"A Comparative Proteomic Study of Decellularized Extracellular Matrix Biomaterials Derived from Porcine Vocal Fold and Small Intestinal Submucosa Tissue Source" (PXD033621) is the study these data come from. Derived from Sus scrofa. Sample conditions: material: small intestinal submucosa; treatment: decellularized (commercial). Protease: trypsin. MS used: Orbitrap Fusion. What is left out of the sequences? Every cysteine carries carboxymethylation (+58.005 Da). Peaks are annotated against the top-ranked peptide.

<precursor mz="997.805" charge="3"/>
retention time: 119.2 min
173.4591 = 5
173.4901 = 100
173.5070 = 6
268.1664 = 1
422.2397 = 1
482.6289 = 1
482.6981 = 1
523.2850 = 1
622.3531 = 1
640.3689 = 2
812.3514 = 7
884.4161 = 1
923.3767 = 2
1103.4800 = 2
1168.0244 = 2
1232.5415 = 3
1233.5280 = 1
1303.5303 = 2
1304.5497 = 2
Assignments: {"y6": 812.35, "y8 +YQ": 1103.48, "y10 +AE": 1303.53, "y7-NH3": 923.38, "b3-H2O": 268.17, "b7-H2O": 640.37}
Sequence: VSVVATTPAGPVEAFDFAEYQP(ox)EM(ox)FEK 35%